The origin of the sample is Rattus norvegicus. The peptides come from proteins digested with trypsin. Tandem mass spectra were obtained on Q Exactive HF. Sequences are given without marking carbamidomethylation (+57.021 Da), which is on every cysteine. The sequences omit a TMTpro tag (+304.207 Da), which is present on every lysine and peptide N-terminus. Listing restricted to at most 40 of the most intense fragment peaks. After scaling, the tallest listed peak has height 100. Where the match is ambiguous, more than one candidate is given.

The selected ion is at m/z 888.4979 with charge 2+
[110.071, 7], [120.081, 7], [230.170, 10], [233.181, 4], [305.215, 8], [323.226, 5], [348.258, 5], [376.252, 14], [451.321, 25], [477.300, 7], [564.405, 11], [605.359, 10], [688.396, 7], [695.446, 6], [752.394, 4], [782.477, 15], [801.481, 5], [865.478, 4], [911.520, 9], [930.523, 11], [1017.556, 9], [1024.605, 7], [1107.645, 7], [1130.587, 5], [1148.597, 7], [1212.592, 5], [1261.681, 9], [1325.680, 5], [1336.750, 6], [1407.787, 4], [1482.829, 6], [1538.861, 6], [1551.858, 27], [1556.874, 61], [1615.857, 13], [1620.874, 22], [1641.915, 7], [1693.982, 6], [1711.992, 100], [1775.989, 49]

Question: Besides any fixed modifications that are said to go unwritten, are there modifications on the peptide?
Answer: Yes, namely oxidation on M4.

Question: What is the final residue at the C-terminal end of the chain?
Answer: K, lysine.

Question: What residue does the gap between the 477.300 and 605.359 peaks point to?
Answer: Peak-to-peak difference 128.059; matches glutamine (Q), residue mass 128.059.

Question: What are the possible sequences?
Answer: ATQM(ox)LESMIK
Confidence: high, 99%

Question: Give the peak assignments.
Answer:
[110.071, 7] [none], [120.081, 7] [none], [230.170, 10] [none], [233.181, 4] [none], [305.215, 8] [whole tag], [323.226, 5] [none], [348.258, 5] [a1], [376.252, 14] [b1], [451.321, 25] [y1], [477.300, 7] [b2], [564.405, 11] [y2], [605.359, 10] [b3], [688.396, 7] [b4-CH4SO], [695.446, 6] [y3], [752.394, 4] [b4], [782.477, 15] [y4], [801.481, 5] [b5-CH4SO], [865.478, 4] [b5], [911.520, 9] [y5], [930.523, 11] [b6-CH4SO], [1017.556, 9] [b7-CH4SO], [1024.605, 7] [y6], [1107.645, 7] [y7-CH4SO], [1130.587, 5] [none], [1148.597, 7] [b8-CH4SO], [1212.592, 5] [b8], [1261.681, 9] [b9-CH4SO], [1325.680, 5] [b9], [1336.750, 6] [y9-CH4SO], [1407.787, 4] [none], [1482.829, 6] [none], [1538.861, 6] [none], [1551.858, 27] [none], [1556.874, 61] [none], [1615.857, 13] [none], [1620.874, 22] [none], [1641.915, 7] [none], [1693.982, 6] [none], [1711.992, 100] [none], [1775.989, 49] [parent]

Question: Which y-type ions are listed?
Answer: y1, y2, y3, y4, y5 and y6.

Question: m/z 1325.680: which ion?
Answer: Peak at m/z 1325.680, assigned b9: the first 9 residues (ATQMLESMI), charge 1+.

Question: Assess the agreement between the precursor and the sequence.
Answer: The computed m/z is 888.4982; the error is therefore -0.3 ppm.

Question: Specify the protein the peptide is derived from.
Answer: Pyruvate kinase PKM (Pkm, P11980), residues 327 to 336 (other genes whose proteins hold it: 3).